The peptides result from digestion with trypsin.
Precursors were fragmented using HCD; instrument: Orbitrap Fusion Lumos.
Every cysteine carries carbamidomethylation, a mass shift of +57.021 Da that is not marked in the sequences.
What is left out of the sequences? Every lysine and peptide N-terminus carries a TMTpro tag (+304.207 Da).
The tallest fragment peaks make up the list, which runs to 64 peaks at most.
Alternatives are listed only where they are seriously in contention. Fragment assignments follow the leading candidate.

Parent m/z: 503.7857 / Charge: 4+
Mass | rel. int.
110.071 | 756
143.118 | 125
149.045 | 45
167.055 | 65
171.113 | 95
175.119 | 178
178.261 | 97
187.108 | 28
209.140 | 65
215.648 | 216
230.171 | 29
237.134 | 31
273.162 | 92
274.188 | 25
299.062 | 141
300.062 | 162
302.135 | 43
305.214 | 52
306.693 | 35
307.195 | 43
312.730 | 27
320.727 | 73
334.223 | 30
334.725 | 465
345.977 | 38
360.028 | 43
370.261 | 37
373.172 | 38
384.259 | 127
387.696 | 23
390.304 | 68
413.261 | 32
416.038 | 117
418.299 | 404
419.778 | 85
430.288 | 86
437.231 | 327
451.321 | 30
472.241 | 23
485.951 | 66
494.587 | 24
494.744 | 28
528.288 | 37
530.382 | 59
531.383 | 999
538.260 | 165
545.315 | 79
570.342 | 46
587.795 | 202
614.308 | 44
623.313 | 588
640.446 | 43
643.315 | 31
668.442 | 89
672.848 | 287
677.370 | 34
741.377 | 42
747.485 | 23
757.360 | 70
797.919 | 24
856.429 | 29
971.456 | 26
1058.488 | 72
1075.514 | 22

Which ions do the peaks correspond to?
175.119 y1 | 430.288 y3 | 215.648 y3(2+) | 545.315 y4 | 273.162 y4(2+) | 387.696 y6(2+) | 437.231 y7(2+) | 494.744 y8(2+) | 1075.514 y9 | 538.260 y9(2+) | 587.795 y10(2+) | 623.313 y11(2+) | 672.848 y12(2+) | 741.377 y13(2+) | 494.587 y13(3+) | 797.919 y14(2+) | 418.299 b1 | 531.383 b2 | 668.442 b3 | 334.725 b3(2+) | 384.259 b4(2+) | 419.778 b5(2+) | 570.342 b8(2+) | 413.261 y3-NH3 | 528.288 y4-NH3 | 643.315 y5-NH3 | 757.360 y6-NH3 | 856.429 y7-NH3 | 971.456 y8-NH3 | 1058.488 y9-NH3 | 614.308 y11-H2O(2+) | 390.304 a1 | 640.446 a3 | 143.118 VA-CO internal | 171.113 VA internal | 187.108 VS internal | 209.140 HV-CO internal | 237.134 HV internal | 302.135 VSD internal | 373.172 AVSD internal | 110.071 H immonium | 305.214 intact tag

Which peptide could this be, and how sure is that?
LLHVAVSDVNDDVRR (0.99)

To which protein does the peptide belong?
26S proteasome non-ATPase regulatory subunit 1 (Psmd1, Q3TXS7), residues 602 to 616.

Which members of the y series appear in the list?
y1, y3, y4, y6, y7, y8, y9, y10, y11, y12, y13 and y14.

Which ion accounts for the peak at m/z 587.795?
m/z 587.795 is due to y10(2+), that is, the last 10 residues (VSDVNDDVRR), charge 2+.

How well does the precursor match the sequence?
The calculated m/z equals 503.7857; accordingly, the error equals +0.1 ppm.